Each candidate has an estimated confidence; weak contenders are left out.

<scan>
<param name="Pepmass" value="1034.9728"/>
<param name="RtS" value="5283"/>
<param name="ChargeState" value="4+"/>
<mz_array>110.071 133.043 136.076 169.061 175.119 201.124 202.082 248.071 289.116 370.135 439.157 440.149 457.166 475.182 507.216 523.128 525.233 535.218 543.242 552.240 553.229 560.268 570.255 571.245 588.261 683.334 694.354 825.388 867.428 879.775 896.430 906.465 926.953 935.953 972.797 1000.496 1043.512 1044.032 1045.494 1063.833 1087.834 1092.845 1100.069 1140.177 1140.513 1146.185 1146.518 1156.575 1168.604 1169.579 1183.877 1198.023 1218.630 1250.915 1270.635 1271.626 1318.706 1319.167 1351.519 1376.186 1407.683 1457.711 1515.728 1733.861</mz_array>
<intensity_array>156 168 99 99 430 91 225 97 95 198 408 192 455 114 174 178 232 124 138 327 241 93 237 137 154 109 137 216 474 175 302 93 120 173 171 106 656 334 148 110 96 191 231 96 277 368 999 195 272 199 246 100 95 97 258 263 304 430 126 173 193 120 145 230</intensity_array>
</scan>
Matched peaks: 175.119 is y1 +R; 694.354 is y6; 825.388 is y7 +M; 896.430 is y8 +A; 1043.512 is y9 +F; 1156.575 is y10 +L; 1270.635 is y11 +N; 1407.683 is y12 +H; 1733.861 is y15 +PTQ; 867.428 is y15²⁺; 935.953 is y16²⁺ +H; 1100.069 is y19²⁺ +ISK; 1168.604 is y20²⁺ +H; 1376.186 is y25²⁺; 1457.711 is y26²⁺ +Y; 1063.833 is y28³⁺ +C(+57.02)D; 1092.845 is y29³⁺ +S; 1146.185 is y30³⁺ +C(+57.02); 1183.877 is y31³⁺ +I; 475.182 is b5; 588.261 is b6 +L; 926.953 is y16-H2O²⁺; 169.061 is b2-H2O; 370.135 is b4-H2O; 457.166 is b5-H2O; 570.255 is b6-H2O; 571.245 is b6-NH3; 683.334 is b7-H2O; 560.268 is a6; 201.124 is internal SL; 202.082 is internal SN; 248.071 is internal C(+57.02)S; 289.116 is internal SNS; 523.128 is internal C(+57.02)SC(+57.02)D; 110.071 is immonium H; 133.043 is immonium C(cam); 136.076 is immonium Y; 1146.518 is y30³⁺ M+1
Potential peptides:
1) EGSNSLIC(+57.02)SC(+57.02)DYDGGSVHISKHPTQHNLFAMSLFGDR (prob. 99%)
Chemical formula: C175H266N52O59S3
Monoisotopic mass: 4135.8575 Da
Matched intensity: 63%
Bond coverage: 19 of 36
Source protein: Pro-epidermal growth factor (EGF, P01133)
Protein positions: 222-258
Observed mass: 4135.862 Da
Order taken from the database: E1-S5, C10-D11, D13-V17, I19-K21, P23-Q25, S32-D36

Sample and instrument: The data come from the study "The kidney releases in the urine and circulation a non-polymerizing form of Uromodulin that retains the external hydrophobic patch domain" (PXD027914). Derived from Homo sapiens. The sample: material: urine; method: Orbitrap Exploris 480, FAIMS 3 compensation voltages, 180 min gradient. Cleaved with trypsin. MS/MS fragmentation: HCD.